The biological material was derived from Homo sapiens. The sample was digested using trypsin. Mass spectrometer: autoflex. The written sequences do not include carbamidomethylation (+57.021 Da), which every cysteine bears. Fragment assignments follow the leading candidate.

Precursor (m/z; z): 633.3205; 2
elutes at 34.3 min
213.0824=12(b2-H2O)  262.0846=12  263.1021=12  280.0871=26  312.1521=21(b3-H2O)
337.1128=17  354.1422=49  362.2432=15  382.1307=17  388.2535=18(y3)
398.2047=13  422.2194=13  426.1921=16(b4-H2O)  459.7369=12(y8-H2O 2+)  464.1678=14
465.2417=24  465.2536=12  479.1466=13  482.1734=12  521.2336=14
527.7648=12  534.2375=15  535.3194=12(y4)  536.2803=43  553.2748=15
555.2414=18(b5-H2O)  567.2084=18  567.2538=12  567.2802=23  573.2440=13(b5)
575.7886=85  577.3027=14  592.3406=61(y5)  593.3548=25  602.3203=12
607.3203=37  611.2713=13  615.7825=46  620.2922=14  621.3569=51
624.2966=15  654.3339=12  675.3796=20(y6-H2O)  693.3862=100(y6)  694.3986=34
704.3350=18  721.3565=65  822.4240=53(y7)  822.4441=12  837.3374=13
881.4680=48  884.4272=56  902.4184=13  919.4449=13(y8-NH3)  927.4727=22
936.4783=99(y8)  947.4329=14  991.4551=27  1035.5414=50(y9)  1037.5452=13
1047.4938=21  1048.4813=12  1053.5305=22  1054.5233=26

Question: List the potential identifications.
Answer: ETVNETGFQLK
Reliability: high, 99%
Runners-up: none close

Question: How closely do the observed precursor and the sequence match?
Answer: Error in ppm: -2.8 (calculated m/z 633.3222).